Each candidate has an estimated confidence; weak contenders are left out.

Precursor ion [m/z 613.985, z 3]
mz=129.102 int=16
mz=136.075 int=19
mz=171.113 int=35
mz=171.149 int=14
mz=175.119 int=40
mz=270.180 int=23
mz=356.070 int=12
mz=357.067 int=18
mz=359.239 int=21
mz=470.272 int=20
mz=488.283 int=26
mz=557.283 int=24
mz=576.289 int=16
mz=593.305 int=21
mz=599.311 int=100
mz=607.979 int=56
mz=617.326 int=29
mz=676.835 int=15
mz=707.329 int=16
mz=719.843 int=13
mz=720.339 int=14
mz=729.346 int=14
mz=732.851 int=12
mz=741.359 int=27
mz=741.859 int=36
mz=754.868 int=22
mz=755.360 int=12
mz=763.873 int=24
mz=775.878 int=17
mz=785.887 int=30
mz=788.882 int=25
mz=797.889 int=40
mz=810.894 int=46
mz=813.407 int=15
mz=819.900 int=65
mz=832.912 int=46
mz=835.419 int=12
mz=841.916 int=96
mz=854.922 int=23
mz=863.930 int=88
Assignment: IGVLTVLTGTTEEEIAR with a calcium ion in place of two protons (+37.947 Da); the site is not settled
Posterior probability: 90%
Protein's organism: Bacillus atrophaeus | Neutral mass: 1838.933 Da
Marked peaks: 175.119 y1, 359.239 y3, 488.283 y4, 617.326 y5, 729.346 y13^2, 785.887 y14^2, 835.419 y15^2, 557.283 y15^3, 863.930 y16^2, 576.289 y16^3, 171.113 b2, 270.180 b3, 470.272 y4-H2O, 599.311 y5-H2O, 720.339 y13-H2O^2, 854.922 y16-H2O^2, 607.979 parent-H2O^3

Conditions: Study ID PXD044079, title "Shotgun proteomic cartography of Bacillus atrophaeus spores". The specimen is from Bacillus atrophaeus ATCC 9372. enzyme=trypsin. MS/MS acquired on Q Exactive HF.